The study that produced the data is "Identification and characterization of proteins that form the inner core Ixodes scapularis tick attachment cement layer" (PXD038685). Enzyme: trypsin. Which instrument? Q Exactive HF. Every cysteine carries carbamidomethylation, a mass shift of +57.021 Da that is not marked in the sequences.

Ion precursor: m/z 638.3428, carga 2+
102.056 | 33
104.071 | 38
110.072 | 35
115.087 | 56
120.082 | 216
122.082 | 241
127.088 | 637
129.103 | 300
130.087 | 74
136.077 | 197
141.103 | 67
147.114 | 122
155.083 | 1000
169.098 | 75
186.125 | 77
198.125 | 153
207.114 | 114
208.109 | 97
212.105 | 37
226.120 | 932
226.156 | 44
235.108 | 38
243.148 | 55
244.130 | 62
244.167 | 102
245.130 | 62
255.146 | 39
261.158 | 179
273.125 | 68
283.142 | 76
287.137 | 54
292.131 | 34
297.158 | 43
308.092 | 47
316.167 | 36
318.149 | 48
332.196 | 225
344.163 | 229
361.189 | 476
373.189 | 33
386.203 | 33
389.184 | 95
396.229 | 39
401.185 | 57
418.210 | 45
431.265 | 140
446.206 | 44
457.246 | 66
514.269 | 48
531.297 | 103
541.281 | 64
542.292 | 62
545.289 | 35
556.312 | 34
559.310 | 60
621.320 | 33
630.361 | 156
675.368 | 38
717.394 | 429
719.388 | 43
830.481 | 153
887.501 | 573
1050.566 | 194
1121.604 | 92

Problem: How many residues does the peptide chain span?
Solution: Residue count: 13.

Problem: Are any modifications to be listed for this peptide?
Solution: Nope.

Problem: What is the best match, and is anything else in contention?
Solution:
#1 GPAYGLSAQVANK, probability 99%

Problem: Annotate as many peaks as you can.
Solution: 147.114 [y1 +K], 261.158 [y2 +N], 332.196 [y3 +A], 431.265 [y4 +V], 630.361 [y6 +AQ], 717.394 [y7 +S], 830.481 [y8 +L], 887.501 [y9 +G], 1050.566 [y10 +Y], 1121.604 [y11 +A], 155.083 [b2 +GP], 226.120 [b3 +A], 389.184 [b4 +Y], 446.206 [b5 +G], 129.103 [y1-H2O], 130.087 [y1-NH3], 243.148 [y2-H2O], 244.130 [y2-NH3], 542.292 [y5-NH3], 208.109 [b3-H2O], 541.281 [b6-H2O], 127.088 [a2], 198.125 [a3], 361.189 [a4], 418.210 [a5], 141.103 [internal-PA-CO], 169.098 [internal-PA], 207.114 [internal-AY-CO], 235.108 [internal-AY], 287.137 [internal-SAQ], 292.131 [internal-AYG], 386.203 [internal-SAQV], 136.077 [immonium Y]